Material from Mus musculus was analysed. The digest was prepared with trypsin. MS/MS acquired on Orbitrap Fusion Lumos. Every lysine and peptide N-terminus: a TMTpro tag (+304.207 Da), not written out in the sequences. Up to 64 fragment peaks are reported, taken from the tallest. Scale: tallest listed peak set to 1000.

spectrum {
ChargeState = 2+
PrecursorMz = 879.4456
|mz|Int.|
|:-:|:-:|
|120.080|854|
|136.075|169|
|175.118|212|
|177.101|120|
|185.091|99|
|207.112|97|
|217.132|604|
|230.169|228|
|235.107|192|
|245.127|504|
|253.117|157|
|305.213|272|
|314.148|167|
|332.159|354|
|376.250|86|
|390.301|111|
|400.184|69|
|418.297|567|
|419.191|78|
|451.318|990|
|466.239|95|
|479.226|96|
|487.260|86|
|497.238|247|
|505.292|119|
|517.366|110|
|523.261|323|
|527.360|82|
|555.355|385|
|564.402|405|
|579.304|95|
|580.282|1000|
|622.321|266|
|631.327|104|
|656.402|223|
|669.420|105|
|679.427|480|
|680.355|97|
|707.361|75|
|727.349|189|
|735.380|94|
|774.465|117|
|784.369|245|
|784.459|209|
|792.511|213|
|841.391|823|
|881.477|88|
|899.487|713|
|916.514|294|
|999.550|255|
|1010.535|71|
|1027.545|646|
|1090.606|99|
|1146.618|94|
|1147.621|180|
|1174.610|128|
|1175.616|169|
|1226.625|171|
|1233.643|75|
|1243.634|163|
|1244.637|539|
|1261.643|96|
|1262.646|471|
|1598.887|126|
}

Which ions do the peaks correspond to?
120.080,imm F
841.391,y7-H2O
899.487,b5
1027.545,b6
217.132,int(PF-CO)
418.297,b1
245.127,int(PF)
555.355,b2
332.159,int(FSP)
305.213,whole tag
622.321,b8-H2O 2+
999.550,a6
497.238,y4
656.402,b3
784.459,b4
235.107,y2-H2O
1175.616,b7 iso1
314.148,int(FSP-H2O)
1243.634,b8-H2O
253.117,y2
1174.610,b7
390.301,a1
631.327,b8 2+
185.091,int(SP)
1261.643,b8
479.226,y4-H2O
1146.618,a7
881.477,b5-H2O
527.360,a2
419.191,int(SPFS)
1233.643,a8
400.184,y3

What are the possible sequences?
{"LHTQDQFSPFSF": "99%"}

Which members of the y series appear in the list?
y2, y3 and y4.

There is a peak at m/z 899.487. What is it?
At m/z 899.487 the ion is b5, which denotes the first 5 residues (LHTQD), charge 1+.

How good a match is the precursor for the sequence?
With a calculated m/z of 879.4445, the error comes to +1.2 ppm.